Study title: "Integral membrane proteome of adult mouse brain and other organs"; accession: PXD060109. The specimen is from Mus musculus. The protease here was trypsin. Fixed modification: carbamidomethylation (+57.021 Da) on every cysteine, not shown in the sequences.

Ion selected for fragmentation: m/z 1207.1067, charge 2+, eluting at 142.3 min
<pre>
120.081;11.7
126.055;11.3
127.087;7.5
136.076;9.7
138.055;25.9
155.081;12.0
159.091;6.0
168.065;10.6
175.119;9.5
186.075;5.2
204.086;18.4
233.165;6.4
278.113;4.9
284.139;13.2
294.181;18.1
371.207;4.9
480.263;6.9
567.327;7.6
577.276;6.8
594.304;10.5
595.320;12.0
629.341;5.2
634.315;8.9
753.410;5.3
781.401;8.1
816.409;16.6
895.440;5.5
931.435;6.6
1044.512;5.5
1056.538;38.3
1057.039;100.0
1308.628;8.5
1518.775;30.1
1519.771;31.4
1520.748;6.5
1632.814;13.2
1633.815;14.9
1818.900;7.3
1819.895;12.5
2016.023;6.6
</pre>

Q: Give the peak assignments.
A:
| m/z | ion |
|---|---|
| 120.081 | F immonium |
| 127.087 | a_2 |
| 136.076 | Y immonium |
| 155.081 | b_2 |
| 159.091 | W immonium |
| 175.119 | y_1 |
| 284.139 | b_3-H2O |
| 294.181 | int(PPV) |
| 480.263 | int(PPVW) |
| 567.327 | a_6 |
| 594.304 | int(PPVWN) |
| 595.320 | b_6 |
| 753.410 | a_7 |
| 781.401 | b_7 |
| 816.409 | y_6 |
| 895.440 | b_8 |
| 931.435 | y_7 |
| 1044.512 | y_8 |
| 1056.538 | y_17++ |
| 1308.628 | y_10 |
| 1518.775 | y_12 |
| 1519.771 | y_12 isotope |
| 1632.814 | y_13 |
| 1633.815 | y_13 isotope |
| 1818.900 | y_14 |
| 1819.895 | y_14 isotope |

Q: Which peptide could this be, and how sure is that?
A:
1. GPFPPVWNPITYLDNNNLWR	0.99

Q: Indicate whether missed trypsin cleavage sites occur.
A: No, none.

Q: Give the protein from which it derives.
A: Amine oxidase [flavin-containing] B (Maob, Q8BW75), residues 101 to 120.

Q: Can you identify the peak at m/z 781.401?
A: What appears at m/z 781.401 is b_7, namely the first 7 residues (GPFPPVW), charge 1+.